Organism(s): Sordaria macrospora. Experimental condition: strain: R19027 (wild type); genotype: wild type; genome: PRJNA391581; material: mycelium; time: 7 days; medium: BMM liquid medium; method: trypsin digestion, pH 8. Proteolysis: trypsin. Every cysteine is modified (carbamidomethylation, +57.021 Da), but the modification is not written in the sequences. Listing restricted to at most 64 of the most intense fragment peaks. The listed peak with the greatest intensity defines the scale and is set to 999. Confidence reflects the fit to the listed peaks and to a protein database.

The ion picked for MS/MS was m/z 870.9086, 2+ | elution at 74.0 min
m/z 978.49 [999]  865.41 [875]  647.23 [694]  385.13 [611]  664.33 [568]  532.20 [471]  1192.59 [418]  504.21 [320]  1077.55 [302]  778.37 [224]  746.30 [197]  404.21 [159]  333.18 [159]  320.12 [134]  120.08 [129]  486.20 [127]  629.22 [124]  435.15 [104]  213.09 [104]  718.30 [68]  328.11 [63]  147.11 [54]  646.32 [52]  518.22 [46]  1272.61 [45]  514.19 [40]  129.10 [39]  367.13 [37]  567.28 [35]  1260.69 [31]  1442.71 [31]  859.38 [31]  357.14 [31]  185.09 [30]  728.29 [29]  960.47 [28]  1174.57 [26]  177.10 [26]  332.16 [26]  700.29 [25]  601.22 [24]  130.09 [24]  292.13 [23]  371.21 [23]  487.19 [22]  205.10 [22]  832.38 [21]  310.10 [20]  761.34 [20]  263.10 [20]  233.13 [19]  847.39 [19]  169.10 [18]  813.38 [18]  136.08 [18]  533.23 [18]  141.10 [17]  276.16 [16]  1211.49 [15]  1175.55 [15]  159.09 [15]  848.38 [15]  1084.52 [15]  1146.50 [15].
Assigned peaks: y1 +K (147.11); y2 +E (276.16); y3 +G (333.18); y4 +A (404.21); y5 +Y (567.28); y6 +P (664.33); y7 +N (778.37); y8 +S (865.41); y9 +I (978.49); y10 +V (1077.55); y11 +D (1192.59); y1-H2O (129.10); y1-NH3 (130.09); y6-H2O (646.32); y7-NH3 (761.34); y8-H2O (847.39); y8-NH3 (848.38); y9-H2O (960.47); y11-H2O (1174.57); b2-NH3 (213.09); b3-NH3 (328.11); b4-NH3 (385.13); b5-NH3 (532.20); b6-NH3 (647.23); b7-NH3 (746.30); b8-NH3 (859.38); internal-GF-CO (177.10); internal-GF (205.10); internal-FD (263.10); internal-YAG (292.13); internal-DGF (320.12); internal-PYA (332.16); internal-DGFD (435.15); internal-PYAGE (518.22); Y immonium (136.08)
Match: QTDGFDVISNPYAGEK [99%]
Calculated mass: 1739.8002 Da
Precursor mass error: +1.4 ppm
Explained intensity: 83%
Bonds covered: 11 of 15
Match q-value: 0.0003
From protein: Yeast cell wall synthesis Kre9/Knh1-like N-terminal domain-containing protein (SMACR_04629, A0A8S9A7C3)
Position in protein: 18-33
Taxon: Sordaria macrospora
Measured neutral mass: 1739.803 Da
Residues whose order the peaks leave open: Q1-F5